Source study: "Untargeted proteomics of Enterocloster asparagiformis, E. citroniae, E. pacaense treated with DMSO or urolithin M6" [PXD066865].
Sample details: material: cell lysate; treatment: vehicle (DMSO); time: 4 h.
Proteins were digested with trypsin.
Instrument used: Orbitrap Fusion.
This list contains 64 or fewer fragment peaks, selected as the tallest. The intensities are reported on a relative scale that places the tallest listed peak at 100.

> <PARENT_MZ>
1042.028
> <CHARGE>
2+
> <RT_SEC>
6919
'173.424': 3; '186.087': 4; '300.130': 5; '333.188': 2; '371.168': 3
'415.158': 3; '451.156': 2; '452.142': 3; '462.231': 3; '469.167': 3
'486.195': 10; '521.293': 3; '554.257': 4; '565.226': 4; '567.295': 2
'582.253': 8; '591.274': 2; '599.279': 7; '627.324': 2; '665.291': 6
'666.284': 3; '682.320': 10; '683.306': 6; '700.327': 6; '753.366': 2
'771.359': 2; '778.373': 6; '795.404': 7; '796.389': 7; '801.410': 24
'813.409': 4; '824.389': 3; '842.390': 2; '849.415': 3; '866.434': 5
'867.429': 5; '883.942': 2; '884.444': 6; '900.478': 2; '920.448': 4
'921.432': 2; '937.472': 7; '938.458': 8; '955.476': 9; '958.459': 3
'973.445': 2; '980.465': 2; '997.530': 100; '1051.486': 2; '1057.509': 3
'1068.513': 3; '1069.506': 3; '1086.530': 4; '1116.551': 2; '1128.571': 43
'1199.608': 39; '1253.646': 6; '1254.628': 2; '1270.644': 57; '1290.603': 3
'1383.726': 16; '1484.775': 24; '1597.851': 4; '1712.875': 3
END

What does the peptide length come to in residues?
Residue count: 20.

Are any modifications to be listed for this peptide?
None.

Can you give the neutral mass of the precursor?
2082.041 Da, found by subtracting 1.00728 from the m/z and multiplying the difference by 2.

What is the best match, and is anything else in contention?
ANNADITIAAMPVPIEEASR (99%)

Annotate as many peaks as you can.
186.09 (b2), 300.13 (b3), 333.19 (y3), 371.17 (b4), 415.16 (internal-NNAD), 462.23 (y4), 469.17 (b5-NH3), 486.20 (b5), 582.25 (b6-NH3), 591.27 (y5), 599.28 (b6), 682.32 (b7-H2O), 683.31 (b7-NH3), 700.33 (b7), 795.40 (b8-H2O), 796.39 (b8-NH3), 801.41 (y7), 813.41 (b8), 866.43 (b9-H2O), 867.43 (b9-NH3), 884.44 (b9), 900.48 (y8), 937.47 (b10-H2O), 938.46 (b10-NH3), 955.48 (b10), 997.53 (y9), 1068.51 (b11-H2O), 1069.51 (b11-NH3), 1086.53 (b11), 1128.57 (y10), 1199.61 (y11), 1270.64 (y12), 1383.73 (y13), 1484.78 (y14), 1597.85 (y15), 1712.88 (y16)

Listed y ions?
y3, y4, y5, y7, y8, y9, y10, y11, y12, y13, y14, y15 and y16.